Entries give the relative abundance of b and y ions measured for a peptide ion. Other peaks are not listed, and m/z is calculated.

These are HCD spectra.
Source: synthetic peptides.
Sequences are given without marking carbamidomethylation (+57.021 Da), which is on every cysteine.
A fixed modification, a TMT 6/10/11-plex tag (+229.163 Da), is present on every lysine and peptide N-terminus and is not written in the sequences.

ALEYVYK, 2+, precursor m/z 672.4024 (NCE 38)
[301.207:659] "b1"
[376.276:999] "y1"
[414.291:450] "b2"
[539.339:659] "y2"
[543.334:739] "b3"
[638.407:310] "y3"
[706.397:579] "b4"
[801.471:400] "y4"
[805.466:519] "b5"
[930.513:220] "y5"
[968.529:130] "b6"
[1043.597:240] "y6"

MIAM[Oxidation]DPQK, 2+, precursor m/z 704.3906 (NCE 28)
[361.211:150] "b1"
[376.276:90] "y1"
[474.295:120] "b2"
[504.334:10] "y2"
[545.332:70] "b3"
[601.387:999] "y3"
[692.367:30] "b4"
[716.414:50] "y4"
[807.394:400] "b5"
[863.449:20] "y5"
[934.487:40] "y6"
[1032.506:10] "b7"
[1047.571:20] "y7"

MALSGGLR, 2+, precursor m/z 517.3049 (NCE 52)
[175.119:999] "y1"
[288.203:110] "y2"
[345.224:30] "y3"
[361.211:519] "b1"
[402.246:70] "y4"
[432.248:699] "b2"
[489.278:80] "y5"
[545.332:240] "b3"
[602.362:40] "y6"
[632.364:110] "b4"
[673.399:70] "y7"
[689.385:110] "b5"
[746.407:70] "b6"

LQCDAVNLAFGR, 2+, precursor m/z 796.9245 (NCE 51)
[175.119:410] "y1"
[232.140:120] "y2"
[343.254:430] "b1"
[379.209:80] "y3"
[450.246:90] "y4"
[471.313:360] "b2"
[563.330:60] "y5"
[631.344:70] "b3"
[677.373:30] "y6"
[746.370:999] "b4"
[776.441:20] "y7"
[817.408:380] "b5"
[847.478:90] "y8"
[916.476:80] "b6"
[962.505:10] "y9"
[1030.519:70] "b7"